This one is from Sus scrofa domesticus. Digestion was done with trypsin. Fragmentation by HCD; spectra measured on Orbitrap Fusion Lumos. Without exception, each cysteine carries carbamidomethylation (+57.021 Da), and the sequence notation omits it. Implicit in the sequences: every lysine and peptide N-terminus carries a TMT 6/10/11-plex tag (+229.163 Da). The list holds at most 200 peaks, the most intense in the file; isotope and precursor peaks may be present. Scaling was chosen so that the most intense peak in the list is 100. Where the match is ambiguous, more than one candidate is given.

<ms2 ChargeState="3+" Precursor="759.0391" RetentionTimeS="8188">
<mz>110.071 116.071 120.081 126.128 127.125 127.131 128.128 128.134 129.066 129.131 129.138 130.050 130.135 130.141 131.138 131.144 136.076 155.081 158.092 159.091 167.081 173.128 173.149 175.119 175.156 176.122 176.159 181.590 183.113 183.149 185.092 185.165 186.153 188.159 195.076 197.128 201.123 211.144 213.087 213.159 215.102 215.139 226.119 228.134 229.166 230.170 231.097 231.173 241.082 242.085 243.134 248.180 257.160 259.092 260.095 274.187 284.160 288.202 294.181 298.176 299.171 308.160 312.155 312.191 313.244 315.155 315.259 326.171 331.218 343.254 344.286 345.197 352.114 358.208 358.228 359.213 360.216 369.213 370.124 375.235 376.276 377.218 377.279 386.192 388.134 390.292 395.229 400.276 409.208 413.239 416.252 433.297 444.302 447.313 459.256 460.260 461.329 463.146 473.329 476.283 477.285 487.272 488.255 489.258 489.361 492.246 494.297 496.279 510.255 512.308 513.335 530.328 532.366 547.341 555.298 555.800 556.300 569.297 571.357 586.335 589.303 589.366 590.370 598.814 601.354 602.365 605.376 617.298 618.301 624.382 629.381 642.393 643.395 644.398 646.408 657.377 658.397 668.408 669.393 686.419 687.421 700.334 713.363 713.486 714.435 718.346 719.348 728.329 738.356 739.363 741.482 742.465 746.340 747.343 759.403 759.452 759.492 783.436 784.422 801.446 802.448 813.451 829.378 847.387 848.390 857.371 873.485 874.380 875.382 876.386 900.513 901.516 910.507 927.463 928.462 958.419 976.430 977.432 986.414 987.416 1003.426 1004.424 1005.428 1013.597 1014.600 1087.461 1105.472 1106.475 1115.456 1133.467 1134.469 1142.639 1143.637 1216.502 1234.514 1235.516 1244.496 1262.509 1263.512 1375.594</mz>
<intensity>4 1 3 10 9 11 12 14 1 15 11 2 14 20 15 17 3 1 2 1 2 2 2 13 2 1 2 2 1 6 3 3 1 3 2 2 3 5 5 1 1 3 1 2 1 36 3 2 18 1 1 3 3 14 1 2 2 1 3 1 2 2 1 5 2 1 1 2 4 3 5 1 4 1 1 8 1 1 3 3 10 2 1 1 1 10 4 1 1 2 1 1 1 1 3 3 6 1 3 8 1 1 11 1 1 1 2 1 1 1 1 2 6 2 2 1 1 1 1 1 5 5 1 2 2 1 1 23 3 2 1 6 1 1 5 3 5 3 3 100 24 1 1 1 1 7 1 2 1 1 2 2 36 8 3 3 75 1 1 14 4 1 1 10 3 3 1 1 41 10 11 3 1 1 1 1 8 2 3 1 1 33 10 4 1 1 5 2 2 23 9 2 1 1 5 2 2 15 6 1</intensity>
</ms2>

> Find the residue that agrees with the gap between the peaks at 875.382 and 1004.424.
Observed 129.042, residue mass 129.043, matched to glutamate (E).

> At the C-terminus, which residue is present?
It is arginine (R).

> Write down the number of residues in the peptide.
Residues: 17.

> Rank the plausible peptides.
{"EEEEEEEELVDPLTTVR": "99%"}

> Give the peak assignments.
126.128: tag reporter, 127.125: tag reporter, 127.131: tag reporter, 128.128: tag reporter, 128.134: tag reporter, 129.131: tag reporter, 129.138: tag reporter, 130.135: tag reporter, 130.141: tag reporter, 131.138: tag reporter, 131.144: tag reporter, 158.092: y(1)-NH3+, 173.128: int. TV-CO, 175.119: y(1)+, 176.122: y(1)+ iso1, 183.113: int. TV-H2O, 183.149: int. PL-CO, 185.092: int. DP-CO, 185.165: int. LV-CO, 197.128: int. LT-H2O, 201.123: int. TV, 211.144: int. PL, 213.087: int. DP, 213.159: int. LV, 215.102: int. VD, 215.139: int. LT, 230.170: cleaved tag, 231.097: int. EE-CO, 231.173: cleaved tag iso1, 241.082: int. EE-H2O, 242.085: int. EE-H2O iso1, 243.134: int. EL, 257.160: y(2)-NH3+, 259.092: int. EE, 260.095: int. EE iso1, 274.187: y(2)+, 294.181: int. PLT-H2O, 312.155: int. VDP, 312.191: int. PLT, 326.171: int. DPL, 331.218: a(1)+, 358.208: y(3)-NH3+, 359.213: b(1)+, 360.216: b(1)+ iso1, 370.124: int. EEE-H2O, 375.235: y(3)+, 388.134: int. EEE, 413.239: int. PLTT, 459.256: y(4)-NH3+, 460.260: a(2)+, 476.283: y(4)+, 477.285: y(4)+ iso1, 488.255: b(2)+, 489.258: b(2)+ iso1, 512.308: int. PLTTV, 571.357: y(5)-H2O+, 589.303: a(3)+, 589.366: y(5)+, 590.370: y(5)+ iso1, 617.298: b(3)+, 618.301: b(3)+ iso1, 668.408: y(6)-H2O+, 669.393: y(6)-NH3+, 686.419: y(6)+, 687.421: y(6)+ iso1, 718.346: a(4)+, 719.348: a(4)+ iso1, 728.329: b(4)-H2O+, 746.340: b(4)+, 747.343: b(4)+ iso1, 783.436: y(7)-H2O+, 784.422: y(7)-NH3+, 801.446: y(7)+, 802.448: y(7)+ iso1, 847.387: a(5)+, 848.390: a(5)+ iso1, 857.371: b(5)-H2O+, 875.382: b(5)+, 876.386: b(5)+ iso1, 900.513: y(8)+, 901.516: y(8)+ iso1, 976.430: a(6)+, 977.432: a(6)+ iso1, 986.414: b(6)-H2O+, 987.416: b(6)-H2O+ iso1, 1004.424: b(6)+, 1005.428: b(6)+ iso1, 1013.597: y(9)+, 1014.600: y(9)+ iso1, 1105.472: a(7)+, 1106.475: a(7)+ iso1, 1115.456: b(7)-H2O+, 1133.467: b(7)+, 1134.469: b(7)+ iso1, 1142.639: y(10)+, 1143.637: y(10)+ iso1, 1234.514: a(8)+, 1235.516: a(8)+ iso1, 1244.496: b(8)-H2O+, 1262.509: b(8)+, 1263.512: b(8)+ iso1, 1375.594: b(9)+

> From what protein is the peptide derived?
Ubiquinol-cytochrome c reductase hinge protein (UQCRH, A0A4X1WAN4), residues 18 to 34.

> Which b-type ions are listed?
b1, b2, b3, b4, b5, b6, b7, b8 and b9.

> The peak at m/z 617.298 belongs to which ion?
The peak at m/z 617.298 is assigned to b(3)+, which represents the first 3 residues (EEE), charge 1+.

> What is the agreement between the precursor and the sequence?
Using the theoretical m/z of 759.0391, one obtains an error of 0.0 ppm.